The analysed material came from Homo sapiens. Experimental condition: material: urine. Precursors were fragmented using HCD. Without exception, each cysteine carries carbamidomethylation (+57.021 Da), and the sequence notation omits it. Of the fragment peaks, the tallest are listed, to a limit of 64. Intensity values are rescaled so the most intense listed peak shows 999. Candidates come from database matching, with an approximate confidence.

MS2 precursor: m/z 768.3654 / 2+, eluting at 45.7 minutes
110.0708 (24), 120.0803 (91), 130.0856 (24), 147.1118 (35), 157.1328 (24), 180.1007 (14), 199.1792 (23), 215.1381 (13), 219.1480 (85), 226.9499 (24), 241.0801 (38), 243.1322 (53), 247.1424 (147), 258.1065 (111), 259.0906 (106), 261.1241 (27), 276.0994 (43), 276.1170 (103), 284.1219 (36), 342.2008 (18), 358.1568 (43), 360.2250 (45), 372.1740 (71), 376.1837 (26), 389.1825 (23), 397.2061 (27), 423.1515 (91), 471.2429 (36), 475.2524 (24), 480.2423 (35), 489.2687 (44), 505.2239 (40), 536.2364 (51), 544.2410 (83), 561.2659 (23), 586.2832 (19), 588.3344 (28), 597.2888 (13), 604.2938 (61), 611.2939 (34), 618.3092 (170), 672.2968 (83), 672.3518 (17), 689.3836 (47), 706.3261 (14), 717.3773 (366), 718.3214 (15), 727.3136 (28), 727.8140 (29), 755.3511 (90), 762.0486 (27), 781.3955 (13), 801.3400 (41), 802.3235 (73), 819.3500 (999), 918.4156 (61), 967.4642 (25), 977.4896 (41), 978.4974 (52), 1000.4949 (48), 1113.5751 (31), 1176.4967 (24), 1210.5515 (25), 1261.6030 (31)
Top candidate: FVIEEVPGELM[Oxidation]QE - 0.99
Elemental formula: C68H106N14O24S
Protein match: Gelsolin (GSN, P06396)
Residues: 679-691
Taxon: Homo sapiens
Measured neutral mass: 1534.716 Da
Stretches of unproven order: F1-V2, P7-E9, Q12-E13
Annotation: 120.0803 = imm(F), 215.1381 = int. IE-CO, 219.1480 = a2, 243.1322 = int. IE, 247.1424 = b2, 258.1065 = y2-H2O, 259.0906 = y2-NH3, 261.1241 = int. LM[Oxidation], 276.0994 = int. M[Oxidation]Q, 276.1170 = y2, 284.1219 = int. PGE, 342.2008 = int. VIE, 358.1568 = int. EEV, 360.2250 = b3, 372.1740 = int. IEE, 389.1825 = int. LM[Oxidation]Q, 397.2061 = int. PGEL, 423.1515 = y3, 471.2429 = int. VIEE, 489.2687 = b4, 536.2364 = y4, 544.2410 = int. PGELM[Oxidation], 618.3092 = b5, 672.2968 = int. PGELM[Oxidation]Q, 689.3836 = a6, 717.3773 = b6, 755.3511 = y7-CH4SO, 801.3400 = y7-H2O, 802.3235 = y7-NH3, 819.3500 = y7, 918.4156 = y8, 1000.4949 = b9, 1113.5751 = b10, 1176.4967 = y10